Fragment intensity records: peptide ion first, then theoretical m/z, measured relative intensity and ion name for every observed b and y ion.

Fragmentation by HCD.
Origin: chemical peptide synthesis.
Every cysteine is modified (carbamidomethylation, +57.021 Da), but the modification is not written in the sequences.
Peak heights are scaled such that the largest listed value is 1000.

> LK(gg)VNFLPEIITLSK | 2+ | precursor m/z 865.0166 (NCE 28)
147.113 [40] "y1"
234.145 [130] "y2"
347.229 [60] "y3"
356.229 [460] "b2"
448.277 [160] "y4"
455.298 [400] "b3"
561.361 [110] "y5"
569.341 [90] "b4"
584.840 [20] "b9++"
674.445 [40] "y6"
691.906 [30] "b11++"
716.409 [240] "b5"
803.487 [20] "y7"
808.475 [260] "y13++"
829.493 [420] "b6"
900.540 [1000] "y8"
926.546 [30] "b7"
1013.624 [420] "y9"
1055.588 [50] "b8"
1160.693 [260] "y10"
1168.672 [50] "b9"
1274.735 [700] "y11"
1281.757 [60] "b10"
1373.804 [960] "y12"
1382.804 [30] "b11"
1495.888 [30] "b12"

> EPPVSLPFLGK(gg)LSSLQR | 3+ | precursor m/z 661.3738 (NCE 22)
227.103 [48] "b2"
303.178 [16] "y2"
352.208 [16] "y6++"
416.262 [16] "y3"
473.277 [32] "y7++"
501.788 [111] "y8++"
503.294 [64] "y4"
558.330 [48] "y9++"
590.326 [159] "y5"
623.340 [16] "b6"
631.864 [32] "y10++"
680.391 [1000] "y11++"
703.410 [95] "y6"
736.933 [397] "y12++"
780.449 [588] "y13++"
829.983 [95] "y14++"
878.509 [826] "y15++"
1002.569 [32] "y8"

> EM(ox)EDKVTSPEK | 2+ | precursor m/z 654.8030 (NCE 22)
147.113 [400] "y1"
277.085 [400] "b2"
373.208 [1000] "y3"
460.240 [400] "y4"
521.155 [400] "b4"
561.288 [400] "y5"
590.282 [1000] "y10++"
660.356 [400] "y6"
748.318 [200] "b6"
788.451 [400] "y7"
903.478 [400] "y8"
936.398 [400] "b8"
1032.521 [600] "y9"
1162.493 [200] "b10"

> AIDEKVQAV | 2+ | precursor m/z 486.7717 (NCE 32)
118.086 [470] "y1"
185.128 [780] "b2"
189.123 [360] "y2"
300.155 [250] "b3"
317.182 [150] "y3"
337.198 [20] "y6++"
392.714 [30] "b7++"
416.250 [90] "y4"
429.198 [100] "b4"
451.253 [20] "y8++"
544.345 [230] "y5"
557.293 [60] "b5"
656.361 [180] "b6"
673.388 [270] "y6"
784.420 [130] "b7"
788.415 [1000] "y7"
855.457 [70] "b8"
901.499 [20] "y8"

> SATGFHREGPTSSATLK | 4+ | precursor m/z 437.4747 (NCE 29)
147.113 [556] "y1"
159.076 [424] "b2"
260.124 [61] "b3"
260.160 [30] "y5++"
260.197 [162] "y2"
361.245 [232] "y3"
428.562 [101] "y12+++"
431.237 [91] "y9++"
477.584 [131] "y13+++"
495.759 [30] "y10++"
496.592 [232] "y14+++"
519.314 [354] "y5"
530.274 [1000] "y15+++"
534.262 [30] "b16+++"
553.953 [273] "y16+++"
571.273 [121] "b11++"
573.809 [131] "y11++"
606.346 [252] "y6"
614.789 [111] "b12++"
642.339 [384] "y12++"
658.305 [30] "b13++"
693.823 [30] "b14++"
707.393 [101] "y7"
715.873 [131] "y13++"
744.384 [293] "y14++"
757.374 [51] "b7"
804.446 [61] "y8"

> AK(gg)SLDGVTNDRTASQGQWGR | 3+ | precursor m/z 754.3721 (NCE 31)
314.182 [100] "b2"
401.214 [50] "b3"
514.298 [10] "b4"
573.792 [50] "y10++"
629.325 [10] "b5"
631.305 [10] "y11++"
688.327 [20] "y12++"
731.358 [40] "y6"
738.851 [80] "y13++"
788.385 [30] "y14++"
816.896 [330] "y15++"
818.390 [20] "y7"
874.409 [250] "y16++"
930.951 [230] "y17++"
974.467 [1000] "y18++"

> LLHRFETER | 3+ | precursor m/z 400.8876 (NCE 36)
175.119 [700] "y1"
227.175 [10] "b2"
304.162 [80] "y2"
405.209 [260] "y3"
419.214 [290] "y6++"
487.744 [1000] "y7++"
534.252 [140] "y4"
544.286 [470] "y8++"
681.320 [560] "y5"

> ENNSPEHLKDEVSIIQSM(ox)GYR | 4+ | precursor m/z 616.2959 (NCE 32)
175.119 [160] "y1"
244.093 [120] "b2"
271.623 [40] "y4++"
315.139 [80] "y5++"
358.136 [30] "b3"
379.169 [70] "y6++"
395.204 [380] "y3"
435.711 [60] "y7++"
445.168 [60] "b4"
542.239 [200] "y4"
582.768 [20] "b10++"
629.271 [1000] "y5"
647.289 [70] "b11++"
696.823 [80] "b12++"
702.349 [30] "y18+++"
757.330 [850] "y6"
771.385 [50] "y13++"
796.881 [190] "b14++"
853.423 [70] "b15++"
870.414 [210] "y7"
921.406 [70] "b8"
1049.501 [30] "b9"
1164.528 [30] "b10"
1293.571 [30] "b11"
1392.639 [40] "b12"

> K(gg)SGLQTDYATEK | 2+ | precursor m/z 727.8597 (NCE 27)
147.113 [130] "y1"
276.155 [110] "y2"
330.177 [290] "b2"
377.203 [190] "y3"
387.199 [110] "b3"
448.240 [190] "y4"
500.283 [250] "b4"
611.304 [280] "y5"
628.341 [190] "b5"
726.330 [130] "y6"
729.389 [50] "b6"
827.378 [430] "y7"
844.416 [140] "b7"
955.437 [480] "y8"
1007.479 [70] "b8"
1068.521 [150] "y9"
1078.516 [110] "b9"
1125.542 [1000] "y10"
1179.564 [80] "b10"
1212.574 [500] "y11"
1308.607 [90] "b11"